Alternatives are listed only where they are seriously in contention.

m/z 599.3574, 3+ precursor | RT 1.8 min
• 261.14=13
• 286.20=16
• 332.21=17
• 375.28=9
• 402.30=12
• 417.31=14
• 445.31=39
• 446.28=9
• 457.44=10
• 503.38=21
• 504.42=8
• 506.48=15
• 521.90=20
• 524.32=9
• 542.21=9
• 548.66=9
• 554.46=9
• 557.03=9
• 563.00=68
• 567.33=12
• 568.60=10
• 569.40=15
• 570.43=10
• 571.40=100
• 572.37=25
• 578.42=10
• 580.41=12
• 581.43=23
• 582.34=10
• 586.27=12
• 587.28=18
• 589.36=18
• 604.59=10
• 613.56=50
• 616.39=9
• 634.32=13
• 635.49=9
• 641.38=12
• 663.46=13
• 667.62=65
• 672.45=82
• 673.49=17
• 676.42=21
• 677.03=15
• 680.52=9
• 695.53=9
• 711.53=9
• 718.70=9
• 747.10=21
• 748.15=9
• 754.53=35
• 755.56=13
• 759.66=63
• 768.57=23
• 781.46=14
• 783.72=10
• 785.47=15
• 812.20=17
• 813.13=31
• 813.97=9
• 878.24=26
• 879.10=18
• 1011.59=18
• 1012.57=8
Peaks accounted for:
571.40,y5
672.45,y6
563.00,b10^2+
667.62,y12-H2O^2+
613.56,b11^2+
445.31,b4
754.53,b7
572.37,y5 iso1
676.42,y12^2+
521.90,y9^2+
1011.59,b9
332.21,b3
673.49,y6 iso1
506.48,b9^2+
785.47,y7
417.31,a4
755.56,b7 iso1
261.14,b2
641.38,b6
578.42,y10^2+
457.44,y8^2+
446.28,b4 iso1
375.28,y3
711.53,b13^2+
524.32,b5-H2O
1012.57,b9 iso1
Candidate peptides:
- IFALPVIEQLTPVLSR - 0.65
- IFALPVIEQITPVLSR - 0.30
Precursor neutral mass: 1795.050 Da

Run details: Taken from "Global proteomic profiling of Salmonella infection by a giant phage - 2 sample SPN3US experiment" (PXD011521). Proteins were subjected to digestion with trypsin. Spectra from LTQ Orbitrap Velos. The fragment scans are low resolution (about ±0.5 m/z).